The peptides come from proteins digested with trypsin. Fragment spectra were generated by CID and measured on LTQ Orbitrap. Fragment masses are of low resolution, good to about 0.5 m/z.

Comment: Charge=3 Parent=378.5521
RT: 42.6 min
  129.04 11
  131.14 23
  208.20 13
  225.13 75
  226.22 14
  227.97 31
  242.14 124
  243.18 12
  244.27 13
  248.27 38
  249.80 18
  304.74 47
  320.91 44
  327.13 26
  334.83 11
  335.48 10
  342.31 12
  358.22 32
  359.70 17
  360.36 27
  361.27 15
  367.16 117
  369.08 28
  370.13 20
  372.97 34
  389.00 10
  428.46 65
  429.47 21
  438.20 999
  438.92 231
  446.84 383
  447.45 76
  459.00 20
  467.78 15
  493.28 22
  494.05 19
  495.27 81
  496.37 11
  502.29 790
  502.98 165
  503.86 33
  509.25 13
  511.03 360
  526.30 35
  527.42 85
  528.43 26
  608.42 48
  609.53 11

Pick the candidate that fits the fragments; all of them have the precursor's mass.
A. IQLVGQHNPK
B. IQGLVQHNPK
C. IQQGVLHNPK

The answer is C, IQQGVLHNPK.

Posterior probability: 99%
Explained peaks: y8++ at 446.84, y9++ at 511.03, b2 at 242.14, y4 at 495.27, b2-NH3 at 225.13, y5 at 608.42, y5++ at 304.74, y4++ at 248.27, b5 at 526.30, y3 at 358.22, y4 M+1 at 496.37, y5 M+1 at 609.53